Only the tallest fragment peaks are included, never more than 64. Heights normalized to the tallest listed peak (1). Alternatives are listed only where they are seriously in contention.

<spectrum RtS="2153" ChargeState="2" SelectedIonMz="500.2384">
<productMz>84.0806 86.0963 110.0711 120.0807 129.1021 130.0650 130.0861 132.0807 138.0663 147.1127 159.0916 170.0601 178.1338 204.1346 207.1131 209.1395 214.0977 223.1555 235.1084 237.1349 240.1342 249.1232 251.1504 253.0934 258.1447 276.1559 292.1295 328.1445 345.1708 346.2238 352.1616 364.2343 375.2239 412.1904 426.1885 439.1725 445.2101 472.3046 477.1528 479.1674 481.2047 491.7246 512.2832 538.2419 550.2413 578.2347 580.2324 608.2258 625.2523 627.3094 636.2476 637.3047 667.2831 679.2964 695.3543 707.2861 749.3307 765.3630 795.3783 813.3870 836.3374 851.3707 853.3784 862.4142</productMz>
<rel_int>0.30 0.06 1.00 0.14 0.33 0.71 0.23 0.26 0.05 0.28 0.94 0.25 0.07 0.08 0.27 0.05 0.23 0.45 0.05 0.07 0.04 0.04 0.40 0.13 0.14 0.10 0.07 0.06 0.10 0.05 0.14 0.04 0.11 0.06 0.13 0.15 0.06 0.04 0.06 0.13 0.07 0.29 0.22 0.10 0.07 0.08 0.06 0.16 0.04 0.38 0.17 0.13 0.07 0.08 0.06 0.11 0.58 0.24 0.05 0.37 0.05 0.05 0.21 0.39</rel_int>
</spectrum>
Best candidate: WWDHVEK (confident, 99%)
Modifications: none
Formula: C48H62N12O12
Mass error: +1.2 ppm
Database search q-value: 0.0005
Neutral mass: 998.462 Da
Fragment annotation:
147.1127  y_1
276.1559  y_2
375.2239  y_3
512.2832  y_4
627.3094  y_5
813.3870  y_6
625.2523  b_4
129.1021  y_1-H2O
130.0861  y_1-NH3
258.1447  y_2-H2O
795.3783  y_6-H2O
345.1708  a_2
491.7246  p-NH3 2+
352.1616  internal DHV
439.1725  internal WDH
481.2047  internal DHVE
538.2419  internal WDHV
84.0806  K-NH3 immonium
110.0711  H immonium
159.0916  W immonium

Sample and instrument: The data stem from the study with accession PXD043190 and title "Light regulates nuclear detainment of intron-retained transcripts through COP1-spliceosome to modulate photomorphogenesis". Organism: Arabidopsis thaliana. Conditions of this sample: genotype: DCS3 overexpression (HA tag); treatment: immunoprecipitation bait DCS3 (HA tag). Protease used: trypsin. Run on Orbitrap Fusion, fragmented with HCD.